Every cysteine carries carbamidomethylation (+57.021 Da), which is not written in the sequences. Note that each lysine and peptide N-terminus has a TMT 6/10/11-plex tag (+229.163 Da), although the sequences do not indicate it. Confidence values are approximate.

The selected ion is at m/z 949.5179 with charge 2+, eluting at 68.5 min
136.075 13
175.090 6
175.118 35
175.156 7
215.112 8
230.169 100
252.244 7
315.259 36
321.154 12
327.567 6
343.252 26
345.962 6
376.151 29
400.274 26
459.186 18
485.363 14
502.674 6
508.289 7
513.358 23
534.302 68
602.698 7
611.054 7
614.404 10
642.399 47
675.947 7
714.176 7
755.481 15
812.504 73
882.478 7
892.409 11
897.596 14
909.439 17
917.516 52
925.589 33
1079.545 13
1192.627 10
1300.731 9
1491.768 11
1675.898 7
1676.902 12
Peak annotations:
175.118  y1 +R
343.252  b1 +I
400.274  b2 +G
513.358  b3 +L
642.399  b4 +E
755.481  b5 +L
812.504  b6 +G
925.589  b7 +L
1300.731  b10 +PYD
321.154  y2-NH3
534.302  y4-CH4SO
909.439  y7-CH4SO
1079.545  y9-CH4SO
1192.627  y10-CH4SO
315.259  a1
485.363  a3
614.404  a4
897.596  a7
917.516  prec-CH4SO 2+
376.151  PYD internal
136.075  immonium Y
230.169  intact tag
Possible sequences:
* IGLELGLPYDM[Oxidation]LYR: 0.99
Modified residues: oxidation on M11 | Elemental formula: C85[13C]4H141N18[15N]O24S | Calculated monoisotopic mass: 1897.0222 Da | Precursor error: -0.5 ppm | Explained intensity: 82% | Bond coverage: 9 of 13 | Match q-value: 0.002 | Order not shown by the fragments: P8-D10, M11-Y13

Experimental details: The protein sample was treated with trypsin for digestion.